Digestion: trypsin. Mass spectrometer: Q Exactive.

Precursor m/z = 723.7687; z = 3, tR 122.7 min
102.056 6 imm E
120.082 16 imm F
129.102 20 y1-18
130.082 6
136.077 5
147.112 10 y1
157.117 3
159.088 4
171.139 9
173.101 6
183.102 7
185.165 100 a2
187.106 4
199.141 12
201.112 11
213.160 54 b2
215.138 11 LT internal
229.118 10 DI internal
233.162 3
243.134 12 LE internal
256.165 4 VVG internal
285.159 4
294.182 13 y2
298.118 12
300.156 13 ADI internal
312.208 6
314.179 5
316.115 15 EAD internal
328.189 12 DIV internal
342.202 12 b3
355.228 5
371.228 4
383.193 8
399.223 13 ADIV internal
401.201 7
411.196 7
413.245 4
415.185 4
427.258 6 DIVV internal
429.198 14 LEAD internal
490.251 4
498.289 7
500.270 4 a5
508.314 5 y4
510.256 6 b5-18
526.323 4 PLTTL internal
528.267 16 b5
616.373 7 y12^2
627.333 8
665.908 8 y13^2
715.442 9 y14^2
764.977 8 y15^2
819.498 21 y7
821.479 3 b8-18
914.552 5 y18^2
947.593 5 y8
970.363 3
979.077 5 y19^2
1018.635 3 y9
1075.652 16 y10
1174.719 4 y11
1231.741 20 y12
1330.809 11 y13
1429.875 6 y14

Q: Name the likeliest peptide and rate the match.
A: VLEADIVVVGVGAKPLTTLFK
Certainty: 99%

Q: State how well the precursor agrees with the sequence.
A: The theoretical m/z is 723.7680, which gives an error of +1.0 ppm.